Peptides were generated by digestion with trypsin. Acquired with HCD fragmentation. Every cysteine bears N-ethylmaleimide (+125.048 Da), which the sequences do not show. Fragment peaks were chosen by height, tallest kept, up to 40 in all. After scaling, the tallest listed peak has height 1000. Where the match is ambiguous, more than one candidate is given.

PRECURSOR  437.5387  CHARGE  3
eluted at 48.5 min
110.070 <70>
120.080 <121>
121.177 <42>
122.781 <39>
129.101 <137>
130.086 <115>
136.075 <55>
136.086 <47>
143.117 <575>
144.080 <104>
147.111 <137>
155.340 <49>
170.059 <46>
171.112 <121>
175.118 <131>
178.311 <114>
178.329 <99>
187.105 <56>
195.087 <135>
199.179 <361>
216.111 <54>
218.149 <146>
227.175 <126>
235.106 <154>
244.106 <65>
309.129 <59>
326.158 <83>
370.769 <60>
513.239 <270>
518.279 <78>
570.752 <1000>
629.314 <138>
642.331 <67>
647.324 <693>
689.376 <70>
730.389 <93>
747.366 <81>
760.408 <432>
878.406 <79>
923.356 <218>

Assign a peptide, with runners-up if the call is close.
  GLDFMDREEAK: 0.99

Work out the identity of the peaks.
- 570.752: y9 2+
- 143.117: a2
- 513.239: y8 2+
- 218.149: y2
- 129.101: y1-H2O
- 147.111: y1
- 171.112: b2
- 120.080: immonium F
- 130.086: y1-NH3
- 747.366: y6
- 878.406: y7